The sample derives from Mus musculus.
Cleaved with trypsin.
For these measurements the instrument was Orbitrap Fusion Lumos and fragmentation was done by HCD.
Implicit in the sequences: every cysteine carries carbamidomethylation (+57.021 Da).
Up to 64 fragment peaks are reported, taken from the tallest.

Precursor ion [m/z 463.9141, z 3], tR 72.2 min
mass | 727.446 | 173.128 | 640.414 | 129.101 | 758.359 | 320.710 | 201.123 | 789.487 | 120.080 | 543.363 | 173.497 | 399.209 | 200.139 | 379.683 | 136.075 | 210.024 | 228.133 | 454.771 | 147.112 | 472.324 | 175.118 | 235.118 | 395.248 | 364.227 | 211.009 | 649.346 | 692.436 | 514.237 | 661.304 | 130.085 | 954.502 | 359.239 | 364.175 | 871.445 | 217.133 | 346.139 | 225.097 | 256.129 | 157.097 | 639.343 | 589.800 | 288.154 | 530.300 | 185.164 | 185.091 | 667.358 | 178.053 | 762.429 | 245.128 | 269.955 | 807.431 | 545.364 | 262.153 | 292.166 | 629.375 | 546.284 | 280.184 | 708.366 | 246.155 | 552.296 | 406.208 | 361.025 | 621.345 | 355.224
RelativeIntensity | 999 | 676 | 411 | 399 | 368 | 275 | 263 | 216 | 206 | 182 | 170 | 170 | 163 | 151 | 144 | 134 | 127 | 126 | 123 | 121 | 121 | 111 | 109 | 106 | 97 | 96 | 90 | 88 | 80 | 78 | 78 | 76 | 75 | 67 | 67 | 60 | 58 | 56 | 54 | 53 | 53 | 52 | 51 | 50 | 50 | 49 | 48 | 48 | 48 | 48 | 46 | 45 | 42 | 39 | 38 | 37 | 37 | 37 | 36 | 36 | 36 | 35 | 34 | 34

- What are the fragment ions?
  175.118 is y(1), 262.153 is y(2), 399.209 is y(3), 514.237 is y(4), 661.304 is y(5), 758.359 is y(6), 379.683 is y(6)++, 871.445 is y(7), 292.166 is b(2), 406.208 is b(3), 245.128 is y(2)-NH3, 120.080 is F immonium, 136.075 is Y immonium

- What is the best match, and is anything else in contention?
    YKNILPFDHSR	99%
Likely interfering peptide: HPFLTALK (2+, m/z 463.78): 147.112 is y(1), 235.118 is b(2), 545.364 is y(5), 667.358 is b(6), 692.436 is y(6), 789.487 is y(7)